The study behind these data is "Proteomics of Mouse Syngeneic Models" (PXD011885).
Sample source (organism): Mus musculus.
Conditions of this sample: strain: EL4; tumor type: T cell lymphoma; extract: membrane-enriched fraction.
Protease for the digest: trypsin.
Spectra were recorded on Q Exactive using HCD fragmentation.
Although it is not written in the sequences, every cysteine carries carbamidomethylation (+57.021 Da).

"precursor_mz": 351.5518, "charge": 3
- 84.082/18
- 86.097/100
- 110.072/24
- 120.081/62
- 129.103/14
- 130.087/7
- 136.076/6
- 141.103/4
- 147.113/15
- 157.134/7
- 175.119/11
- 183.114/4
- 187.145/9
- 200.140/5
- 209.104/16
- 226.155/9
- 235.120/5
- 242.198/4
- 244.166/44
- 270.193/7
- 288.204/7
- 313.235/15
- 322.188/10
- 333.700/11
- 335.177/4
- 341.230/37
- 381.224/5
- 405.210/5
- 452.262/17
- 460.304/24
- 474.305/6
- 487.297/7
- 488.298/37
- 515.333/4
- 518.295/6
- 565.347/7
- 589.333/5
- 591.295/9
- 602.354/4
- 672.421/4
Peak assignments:
147.113,y1
244.166,y2
381.224,y3
452.262,y4
565.347,y5
270.193,b2
341.230,b3
488.298,b4
672.421,b6
129.103,y1-H2O
130.087,y1-NH3
226.155,y2-H2O
242.198,a2
313.235,a3
460.304,a4
209.104,int. AH
235.120,int. HP
322.188,int. IAH
84.082,Imm-K-NH3
86.097,Imm-L/I
110.072,Imm-H
120.081,Imm-F
Interpretation: RLAFIAHPK
Estimated probability: 0.99
Chemical formula: C50H81N15O10
Calculated mass: 1051.6291 Da
Intensity explained: 81%
Bonds covered: 7 of 8